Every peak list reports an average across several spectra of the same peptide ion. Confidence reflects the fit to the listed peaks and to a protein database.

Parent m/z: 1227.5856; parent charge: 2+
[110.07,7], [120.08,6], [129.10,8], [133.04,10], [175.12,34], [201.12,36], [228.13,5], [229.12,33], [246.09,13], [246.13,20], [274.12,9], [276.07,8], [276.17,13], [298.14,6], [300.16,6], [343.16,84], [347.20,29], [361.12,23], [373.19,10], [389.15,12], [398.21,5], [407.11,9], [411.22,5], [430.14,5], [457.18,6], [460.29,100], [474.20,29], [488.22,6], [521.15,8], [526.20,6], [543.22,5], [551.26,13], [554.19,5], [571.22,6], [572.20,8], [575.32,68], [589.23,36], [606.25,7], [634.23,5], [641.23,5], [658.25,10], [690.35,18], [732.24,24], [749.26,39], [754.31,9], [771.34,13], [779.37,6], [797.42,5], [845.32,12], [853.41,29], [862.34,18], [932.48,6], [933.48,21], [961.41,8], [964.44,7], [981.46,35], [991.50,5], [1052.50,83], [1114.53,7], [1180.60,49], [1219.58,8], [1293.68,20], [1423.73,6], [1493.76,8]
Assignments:
m/z 133.04: imm(C(cam))
m/z 175.12: y1
m/z 201.12: a2
m/z 228.13: internal LN
m/z 229.12: b2
m/z 246.09: internal NM
m/z 246.13: internal C(+57.02)I-CO
m/z 274.12: internal C(+57.02)I
m/z 276.07: internal DC(+57.02)
m/z 276.17: y2
m/z 300.16: internal VAE
m/z 343.16: b3
m/z 347.20: y3
m/z 361.12: internal NMD
m/z 373.19: internal C(+57.02)IV
m/z 389.15: internal DC(+57.02)I
m/z 407.11: internal MDC(+57.02)
m/z 457.18: b4-NH3
m/z 460.29: y4
m/z 474.20: b4
m/z 488.22: internal DC(+57.02)IV
m/z 521.15: internal NMDC(+57.02)
m/z 571.22: b5-H2O
m/z 572.20: b5-NH3
m/z 575.32: y5
m/z 589.23: b5
m/z 690.35: y6
m/z 732.24: b6-NH3
m/z 749.26: b6
m/z 845.32: b7-NH3
m/z 853.41: y7
m/z 862.34: b7
m/z 933.48: y16^2+
m/z 961.41: b8
m/z 964.44: y8-NH3
m/z 981.46: y8
m/z 1052.50: y9
m/z 1180.60: y10
m/z 1293.68: y11
m/z 1493.76: y13
Leading candidate: DLNMDC(+57.02)IVAEIKAQYDDIATR
Conf.: almost certain
PTMs: carbamidomethylation on C6 | Calculated mass: 2453.1567 Da | Share of listed intensity explained: 86% | Backbone bonds with an ion: 18 of 20 | Source protein: Keratin, type II cuticular Hb3 (KRT83, P78385) | Taxon: Homo sapiens | Residues the ladder does not order: D1-L2, A9-E10

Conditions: Species: Homo sapiens. Fragmentation was carried out by HCD.